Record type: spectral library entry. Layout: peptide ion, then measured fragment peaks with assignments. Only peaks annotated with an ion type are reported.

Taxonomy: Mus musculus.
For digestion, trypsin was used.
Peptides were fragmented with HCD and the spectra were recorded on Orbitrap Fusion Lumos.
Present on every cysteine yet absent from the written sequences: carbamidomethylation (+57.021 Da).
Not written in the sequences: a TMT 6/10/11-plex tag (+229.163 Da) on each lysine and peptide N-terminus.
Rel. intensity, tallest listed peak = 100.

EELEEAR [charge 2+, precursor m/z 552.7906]
158.092 18 y(1)-NH3
175.119 46 y(1)
183.076 2 internal EA-H2O
201.087 2 internal EA
215.139 2 internal EL-CO
229.129 14 y(2)-NH3
230.170 27 tag ion
241.082 3 internal EE-H2O
243.134 4 internal EL
246.156 100 y(2)
259.092 5 internal EE
331.218 11 a(1)
358.172 2 y(3)-NH3
359.213 20 b(1)
372.177 3 internal ELE
375.199 18 y(3)
460.261 9 a(2)
488.256 48 b(2)
504.242 5 y(4)
543.786 8 p-H2O++
573.345 9 a(3)
601.340 49 b(3)
617.325 21 y(5)
702.387 22 a(4)
712.372 2 b(4)-H2O
728.356 4 y(6)-H2O
730.382 99 b(4)
746.368 29 y(6)
831.429 31 a(5)
841.413 5 b(5)-H2O
859.424 100 b(5)
902.466 4 a(6)
930.460 13 b(6)
Posterior probability: 99%

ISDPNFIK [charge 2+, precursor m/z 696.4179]
120.081 5 imm(F)
212.103 7 internal PN
230.170 78 tag ion
315.259 22 a(1)
343.254 22 b(1)
359.171 9 internal PNF
376.276 46 y(1)
430.286 8 b(2)
472.255 3 internal PNFI
489.360 20 y(2)
527.303 5 b(3)-H2O
545.314 100 b(3)
636.428 13 y(3)
728.414 3 a(5)
750.472 8 y(4)
756.409 13 b(5)
830.499 4 y(5)-NH3
847.524 99 y(5)
875.482 12 a(6)
903.478 14 b(6)
962.551 5 y(6)
988.567 3 a(7)
1016.562 9 b(7)
1049.583 14 y(7)
Posterior probability: 99%

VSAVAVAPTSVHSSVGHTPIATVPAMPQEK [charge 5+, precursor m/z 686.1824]
141.102 11 internal AP-CO
169.097 18 internal AP
183.149 12 internal PI-CO
198.124 6 internal PQ-CO
211.144 9 internal PI
226.119 20 internal PQ
230.170 17 tag ion
282.181 7 internal PIA
308.187 10 y(3)-H2O++
329.239 7 b(1)
357.206 17 y(4)-NH3++
365.719 67 y(4)++
376.276 40 y(1)
487.308 20 b(3)
505.319 73 y(2)
586.376 27 b(4)
606.002 5 b(17)+++
616.351 25 y(3)-NH3
633.377 54 y(3)
639.685 12 b(18)+++
657.413 68 b(5)
674.893 9 b(12)++
709.731 11 b(20)+++
718.409 8 b(13)++
730.429 100 y(4)
733.408 6 b(21)+++
752.919 5 b(14)-H2O++
756.481 44 b(6)
802.454 9 b(15)-H2O++
811.459 5 b(15)++
827.518 62 b(7)
839.969 16 b(16)++
908.499 15 b(17)++
950.018 19 b(18)-H2O++
959.022 35 b(18)++
1029.558 5 y(7)
1112.650 5 b(10)
1141.127 10 b(22)-H2O++
1193.708 7 b(11)-H2O
1211.718 9 b(11)
Posterior probability: 99%

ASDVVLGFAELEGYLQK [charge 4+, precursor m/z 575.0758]
120.081 25 imm(F)
136.076 21 imm(Y)
177.102 6 internal GF-CO
187.071 3 internal EG
191.118 3 internal FA-CO
201.087 9 internal AE
205.097 5 internal GF
215.139 5 internal EL-CO
219.113 4 internal FA
225.123 3 internal EL-H2O
230.170 12 tag ion
243.134 6 internal EL
244.157 4 y(2)-NH3++
276.134 6 internal GFA
300.155 4 internal LEG
301.207 2 b(1)
314.171 3 internal DVV
318.181 2 internal LGF
348.155 5 internal FAE
350.135 2 internal EGY
376.276 48 y(1)
388.240 2 b(2)
405.177 4 internal GFAE
486.324 5 y(2)-H2O
487.308 19 y(2)-NH3
503.266 87 b(3)
504.334 66 y(2)
602.335 100 b(4)
617.418 36 y(3)
673.408 10 a(5)
701.403 94 b(5)
780.481 8 y(4)
814.487 16 b(6)
820.476 2 y(5)-NH3
837.502 29 y(5)
871.508 40 b(7)
948.535 4 y(6)-H2O
966.545 17 y(6)
990.581 2 a(8)
1018.576 8 b(8)
1079.629 8 y(7)
1089.613 4 b(9)
1208.671 3 y(8)
1218.655 6 b(10)
Posterior probability: 99%

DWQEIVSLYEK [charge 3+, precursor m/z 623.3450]
136.076 8 imm(Y)
173.128 4 internal SL-CO
187.108 1 internal VS
201.123 1 internal SL
230.170 9 tag ion
265.118 2 internal YE-CO
293.113 1 internal YE
345.197 6 b(1)
376.276 25 y(1)
487.308 4 y(2)-H2O
503.282 2 a(2)
505.318 33 y(2)
531.277 11 b(2)
631.340 3 a(3)
659.335 27 b(3)
668.382 46 y(3)
760.383 13 a(4)
771.351 2 b(4)-NH3
781.466 8 y(4)
788.377 100 b(4)
850.487 2 y(5)-H2O
868.497 22 y(5)
873.467 5 a(5)
901.461 30 b(5)
967.565 7 y(6)
1000.530 6 b(6)
1069.551 19 b(7)-H2O
1087.561 5 b(7)
1182.635 1 b(8)-H2O
Posterior probability: 99%

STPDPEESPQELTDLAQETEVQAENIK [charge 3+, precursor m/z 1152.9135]
185.092 7 internal SP
215.139 4 internal LT
226.118 17 internal PQ
230.170 33 tag ion
231.098 8 internal ET
240.098 5 internal QE-H2O
258.109 8 internal QE
312.155 4 internal LTD-H2O
313.151 7 internal SPQ
317.203 7 b(1)
329.146 7 internal AQE
330.166 6 internal LTD
355.161 26 internal PQE
359.157 4 internal QET
376.276 66 y(1)
401.202 4 internal TDLA
418.250 17 b(2)
442.195 7 internal ESPQ
468.246 9 internal PQEL
489.360 16 y(2)
603.403 20 y(3)
630.330 100 b(4)
684.321 10 internal PQELTD
727.383 7 b(5)
732.446 25 y(4)
803.483 35 y(5)
828.430 6 a(6)
856.426 19 b(6)
914.518 16 y(6)-NH3
931.542 40 y(6)
957.474 8 a(7)
985.468 46 b(7)
1030.609 23 y(7)
1044.506 8 a(8)
1054.489 16 b(8)-H2O
1072.500 77 b(8)
1159.652 12 y(8)
1260.700 18 y(9)
1297.612 12 b(10)
1389.743 7 y(10)
1398.666 6 a(11)
1426.652 20 b(11)
1517.801 14 y(11)
1539.741 7 b(12)
1588.841 8 y(12)
1755.815 9 b(14)
Posterior probability: 99%